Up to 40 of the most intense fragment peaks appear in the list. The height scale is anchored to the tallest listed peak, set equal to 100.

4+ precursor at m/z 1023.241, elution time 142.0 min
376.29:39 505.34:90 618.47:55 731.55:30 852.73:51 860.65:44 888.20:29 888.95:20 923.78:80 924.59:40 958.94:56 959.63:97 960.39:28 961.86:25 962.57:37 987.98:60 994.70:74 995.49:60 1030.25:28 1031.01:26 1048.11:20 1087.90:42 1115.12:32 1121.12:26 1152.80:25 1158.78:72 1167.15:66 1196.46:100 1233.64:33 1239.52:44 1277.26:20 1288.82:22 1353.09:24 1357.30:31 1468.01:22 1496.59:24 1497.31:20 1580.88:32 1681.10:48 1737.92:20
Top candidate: [TMT6plex]-RPQ[Deamidated]FSPTGDC[Carbamidomethyl]QAEAAAAANGTGGEEDDGPAAELLEK[TMT6plex]
Est. probability: 0.35
Other possibilities: [TMT6plex]-RPQFSPTGDC[Carbamidomethyl]Q[Deamidated]AEAAAAANGTGGEEDDGPAAELLEK[TMT6plex] (0.30); [TMT6plex]-RPQFSPTGDC[Carbamidomethyl]QAEAAAAAN[Deamidated]GTGGEEDDGPAAELLEK[TMT6plex] (0.10); [TMT6plex]-R[Deamidated]PQFSPTGDC[Carbamidomethyl]QAEAAAAANGTGGEEDDGPAAELLEK[TMT6plex] (0.10)
Annotated peaks, assuming the first:
376.29 39 y1
505.34 90 y2
618.47 55 y3
731.55 30 y4
852.73 51 unassigned
860.65 44 y5
888.20 29 unassigned
888.95 20 unassigned
923.78 80 unassigned
924.59 40 unassigned
958.94 56 unassigned
959.63 97 b16(2+)
960.39 28 unassigned
961.86 25 unassigned
962.57 37 unassigned
987.98 60 unassigned
994.70 74 unassigned
995.49 60 unassigned
1030.25 28 unassigned
1031.01 26 unassigned
1048.11 20 unassigned
1087.90 42 b19(2+)
1115.12 32 unassigned
1121.12 26 unassigned
1152.80 25 unassigned
1158.78 72 unassigned
1167.15 66 unassigned
1196.46 100 unassigned
1233.64 33 unassigned
1239.52 44 unassigned
1277.26 20 unassigned
1288.82 22 unassigned
1353.09 24 b25(2+)
1357.30 31 unassigned
1468.01 22 b27(2+)
1496.59 24 b28(2+)
1497.31 20 unassigned
1580.88 32 unassigned
1681.10 48 unassigned
1737.92 20 unassigned

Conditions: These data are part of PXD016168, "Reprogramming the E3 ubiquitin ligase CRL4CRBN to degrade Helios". Derived from Homo sapiens. Recorded for this sample: run type: fraction series; strain: Jurkat; material: cells; health: T-cell acute lymphoblastic leukemia cell line; time: 4 hours; tmt channels: vehicle (DMSO) x3, ALV1 1 µM, ALV2 1 µM; fraction: 20. The proteins underwent trypsin digestion. Fragment spectra were generated by CID and measured on Orbitrap Fusion Lumos. Expect fragment mass errors of up to 0.5 m/z.